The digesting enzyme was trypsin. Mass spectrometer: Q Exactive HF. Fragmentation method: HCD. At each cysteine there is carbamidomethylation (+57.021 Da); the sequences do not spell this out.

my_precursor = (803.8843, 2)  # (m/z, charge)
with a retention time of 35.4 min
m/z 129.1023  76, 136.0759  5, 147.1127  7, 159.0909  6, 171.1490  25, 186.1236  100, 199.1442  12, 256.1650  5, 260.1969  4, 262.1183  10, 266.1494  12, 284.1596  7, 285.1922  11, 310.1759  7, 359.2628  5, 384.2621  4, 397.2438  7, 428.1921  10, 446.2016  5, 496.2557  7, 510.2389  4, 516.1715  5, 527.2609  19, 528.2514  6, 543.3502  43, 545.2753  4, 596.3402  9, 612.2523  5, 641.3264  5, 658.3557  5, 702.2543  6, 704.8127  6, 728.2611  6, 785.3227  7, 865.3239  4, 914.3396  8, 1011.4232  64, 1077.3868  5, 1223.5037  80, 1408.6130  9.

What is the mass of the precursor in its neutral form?
The value is 1605.754 Da, the product of (m/z − 1.00728) and 2.

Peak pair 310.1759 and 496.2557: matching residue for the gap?
A difference of 186.0798 is observed; it matches tryptophan (W), residue mass 186.0793.

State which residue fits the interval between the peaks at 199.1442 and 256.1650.
Gap of 57.0208 observed, consistent with residue mass 57.0215 for glycine (G).

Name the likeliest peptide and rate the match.
VVGKPDPECEWYK
Chance of being right: 99%
Other contenders: none

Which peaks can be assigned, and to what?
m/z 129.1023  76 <y1-18>, 136.0759  5 <imm. Y>, 147.1127  7 <y1>, 159.0909  6 <imm. W>, 171.1490  25 <a2>, 186.1236  100 <internal GK>, 199.1442  12 <b2>, 256.1650  5 <b3>, 260.1969  4 <none>, 262.1183  10 <none>, 266.1494  12 <none>, 284.1596  7 <none>, 285.1922  11 <internal VGK>, 310.1759  7 <y2>, 359.2628  5 <none>, 384.2621  4 <b4>, 397.2438  7 <none>, 428.1921  10 <none>, 446.2016  5 <none>, 496.2557  7 <y3>, 510.2389  4 <none>, 516.1715  5 <internal PECE>, 527.2609  19 <none>, 528.2514  6 <none>, 543.3502  43 <none>, 545.2753  4 <none>, 596.3402  9 <b6>, 612.2523  5 <y9^2>, 641.3264  5 <none>, 658.3557  5 <none>, 702.2543  6 <internal PECEW>, 704.8127  6 <y11^2>, 728.2611  6 <none>, 785.3227  7 <y5>, 865.3239  4 <internal PECEWY>, 914.3396  8 <none>, 1011.4232  64 <y7>, 1077.3868  5 <none>, 1223.5037  80 <y9>, 1408.6130  9 <y11>.

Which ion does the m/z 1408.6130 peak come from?
The peak at m/z 1408.6130 is y11: the last 11 residues (GKPDPECEWYK), charge 1+.

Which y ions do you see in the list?
y1, y2, y3, y5, y7, y9 and y11.

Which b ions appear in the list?
b2, b3, b4 and b6.

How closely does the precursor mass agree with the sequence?
By calculation the m/z is 803.8821, which means an error of +2.7 ppm.